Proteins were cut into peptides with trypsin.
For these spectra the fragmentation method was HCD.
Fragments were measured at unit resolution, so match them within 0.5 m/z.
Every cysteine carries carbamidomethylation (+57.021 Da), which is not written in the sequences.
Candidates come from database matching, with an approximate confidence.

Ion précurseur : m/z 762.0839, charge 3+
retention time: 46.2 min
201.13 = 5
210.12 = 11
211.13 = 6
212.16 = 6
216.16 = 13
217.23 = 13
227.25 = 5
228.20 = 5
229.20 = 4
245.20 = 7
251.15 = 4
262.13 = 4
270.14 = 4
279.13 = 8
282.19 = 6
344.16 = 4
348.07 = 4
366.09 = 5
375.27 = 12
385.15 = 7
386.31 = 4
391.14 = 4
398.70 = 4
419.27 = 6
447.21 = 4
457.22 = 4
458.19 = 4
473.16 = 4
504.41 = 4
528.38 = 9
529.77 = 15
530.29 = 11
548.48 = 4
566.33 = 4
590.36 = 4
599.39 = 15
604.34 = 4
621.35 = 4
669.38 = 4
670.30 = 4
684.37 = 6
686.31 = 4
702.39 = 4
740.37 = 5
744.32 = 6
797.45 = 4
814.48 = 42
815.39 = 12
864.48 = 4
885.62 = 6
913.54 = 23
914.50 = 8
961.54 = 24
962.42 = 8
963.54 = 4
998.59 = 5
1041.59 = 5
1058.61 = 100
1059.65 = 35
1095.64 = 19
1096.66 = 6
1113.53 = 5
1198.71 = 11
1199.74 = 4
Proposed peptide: RNSGLASQVISIPPFQVDLSR
Probability correct: 99%
Modifications: none
Calculated mass: 2283.2335 Da
Precursor error: -1.6 ppm
Share of listed intensity explained: 60%
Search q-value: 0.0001
Precursor neutral mass: 2283.230 Da
Annotation:
245.20 y2-NH3
262.13 y2
375.27 y3
528.38 b5
529.77 y9^2
599.39 b6
669.38 b7-NH3
797.45 b8-NH3
814.48 b8
815.39 b8 13C
864.48 y7
913.54 b9
914.50 b9 13C
961.54 y8
962.42 y8 13C
1041.59 y9-NH3
1058.61 y9
1059.65 y9 13C
1095.64 b11-H2O
1198.71 a12